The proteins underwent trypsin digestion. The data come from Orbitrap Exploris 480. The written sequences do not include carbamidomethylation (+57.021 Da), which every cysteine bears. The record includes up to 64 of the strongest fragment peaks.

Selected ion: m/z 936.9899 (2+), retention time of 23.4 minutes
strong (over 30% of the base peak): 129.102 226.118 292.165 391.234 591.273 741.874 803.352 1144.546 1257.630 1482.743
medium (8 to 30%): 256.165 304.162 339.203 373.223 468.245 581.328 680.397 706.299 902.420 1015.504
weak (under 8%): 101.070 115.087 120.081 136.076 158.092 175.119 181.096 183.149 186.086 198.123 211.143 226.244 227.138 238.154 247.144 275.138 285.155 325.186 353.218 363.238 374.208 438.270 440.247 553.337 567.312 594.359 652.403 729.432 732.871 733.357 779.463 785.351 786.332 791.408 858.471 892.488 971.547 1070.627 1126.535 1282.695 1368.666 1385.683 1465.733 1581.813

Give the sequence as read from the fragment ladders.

Neutral precursor mass: 1871.965 Da, from m/z 936.9899 at charge 2+.

The y ions, taken from the C-terminus, build up from water plus a proton (19.018):
y1 175.119: +156.101 = R
y2 304.162: +129.043 = E
y ion 591.273: +287.111 = a gap consistent with T + W
y ion 706.299: +115.026 = perhaps D
y ion 803.352: +97.053 = P
y ion 902.420: +99.068 = V
y ion 1015.504: +113.084 = L/I
y ion 1144.546: +129.042 = E
y ion 1257.630: +113.084 = L/I
y ion 1385.683: +128.053 = Q
y ion 1482.743: +97.060 = P
y ion 1581.813: +99.070 = V
Beyond the last y ion, up to the whole peptide (MH+): 291.16 = a gap consistent with K + Y

The b ladder begins at 1.007 (a proton) and is read from the N-terminus:
b2 292.165: +291.158 = a gap consistent with K + Y
b3 391.234: +99.069 = V
b ion 729.432: +338.198 = an unresolved gap
b ion 858.471: +129.039 = E
b ion 971.547: +113.076 = L/I
b ion 1070.627: +99.080 = V
b ion 1282.695: +212.068 = a gap consistent with D + P

Putting the steps together: {291.158}VPQLELVP{115.026}{287.111}ER. This is not a full sequence. L = Leu or Ile.

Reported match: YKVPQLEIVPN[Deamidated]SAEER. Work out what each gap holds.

- YK: calculated 291.158, observed 291.158
- N[Deamidated]: calculated 115.027, observed 115.026
- SAE: calculated 287.112, observed 287.111
Peptide mass: 1871.963 Da (calculated).

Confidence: 99%
Fragment annotation: 101.070 [imm Q] | 136.076 [imm Y] | 158.092 [y1-NH3] | 175.119 [y1] | 198.123 [int PQ-CO] | 226.118 [int PQ] | 275.138 [b2-NH3] | 292.165 [b2] | 304.162 [y2] | 325.186 [int VPQ] | 339.203 [int PQL] | 363.238 [a3] | 373.223 [b3-H2O] | 374.208 [b3-NH3] | 391.234 [b3] | 438.270 [int VPQL] | 468.245 [int PQLE] | 581.328 [int PQLEI] | 591.273 [y5] | 680.397 [int PQLEIV] | 706.299 [y6] | 729.432 [b6] | 732.871 [y13-H2O²⁺] | 733.357 [y13-NH3²⁺] | 741.874 [y13²⁺] | 786.332 [y7-NH3] | 791.408 [y14²⁺] | 803.352 [y7] | 858.471 [b7] | 902.420 [y8] | 971.547 [b8] | 1015.504 [y9] | 1070.627 [b9] | 1126.535 [y10-H2O] | 1144.546 [y10] | 1257.630 [y11] | 1282.695 [b11] | 1368.666 [y12-NH3] | 1385.683 [y12] | 1482.743 [y13] | 1581.813 [y14]